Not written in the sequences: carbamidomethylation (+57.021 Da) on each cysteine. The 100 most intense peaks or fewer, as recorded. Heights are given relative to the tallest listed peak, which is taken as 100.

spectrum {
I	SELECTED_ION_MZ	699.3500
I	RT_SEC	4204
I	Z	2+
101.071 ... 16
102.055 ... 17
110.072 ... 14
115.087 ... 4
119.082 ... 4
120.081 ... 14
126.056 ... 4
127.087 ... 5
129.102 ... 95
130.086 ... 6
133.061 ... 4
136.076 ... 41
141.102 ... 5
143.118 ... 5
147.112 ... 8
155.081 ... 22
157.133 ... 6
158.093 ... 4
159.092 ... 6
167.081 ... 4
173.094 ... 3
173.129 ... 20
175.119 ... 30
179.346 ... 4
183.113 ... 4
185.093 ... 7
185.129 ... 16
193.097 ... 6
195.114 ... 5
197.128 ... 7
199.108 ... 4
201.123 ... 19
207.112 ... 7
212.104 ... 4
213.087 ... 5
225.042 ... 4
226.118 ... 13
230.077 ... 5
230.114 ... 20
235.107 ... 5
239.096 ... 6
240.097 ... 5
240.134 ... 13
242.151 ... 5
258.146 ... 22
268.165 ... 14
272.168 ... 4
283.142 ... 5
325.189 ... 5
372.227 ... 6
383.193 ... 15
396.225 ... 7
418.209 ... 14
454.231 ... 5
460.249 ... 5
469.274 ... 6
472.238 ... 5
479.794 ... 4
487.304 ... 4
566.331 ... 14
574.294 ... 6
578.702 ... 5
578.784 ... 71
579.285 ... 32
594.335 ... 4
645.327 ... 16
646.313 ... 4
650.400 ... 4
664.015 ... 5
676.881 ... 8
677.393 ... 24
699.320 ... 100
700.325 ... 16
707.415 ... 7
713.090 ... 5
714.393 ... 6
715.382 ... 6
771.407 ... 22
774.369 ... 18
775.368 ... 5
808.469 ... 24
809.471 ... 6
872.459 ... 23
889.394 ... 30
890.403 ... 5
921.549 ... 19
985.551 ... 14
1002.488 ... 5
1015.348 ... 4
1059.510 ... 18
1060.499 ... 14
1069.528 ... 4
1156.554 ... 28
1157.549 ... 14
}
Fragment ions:
a2 101.071
imm(E) 102.055
y1-NH3 158.093
y1 175.119
b3 242.151
internal GIP 268.165
y2 272.168
internal GIPG 325.189
internal PGLD 383.193
b5 396.225
y4 460.249
y5 574.294
y11^2+ 578.784
y11^2+ 13C 579.285
y6 645.327
y7 774.369
y7 13C 775.368
y8 889.394
y8 13C 890.403
y9 1002.488
y10 1059.510
y11 1156.554
y11 13C 1157.549
Best match: AGIPGLDEANTSPR 90%
Modified residues: none; Precursor error: -6.6 ppm; Share of listed intensity explained: 31%; Bonds covered: 10 of 13; Protein: Dedicator of cytokinesis protein 2 (DOCK2, Q92608); Position in protein: 1769-1782; Organism: Homo sapiens; Order not fixed by the main ion series: A1-I3, T11-S12

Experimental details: This sample is of Homo sapiens origin. The sample: material: peripheral blood mononuclear cells; treatment: inflammatory stimulation plus dexamethasone; extract: cytoplasmic proteins. Peptides were fragmented with HCD.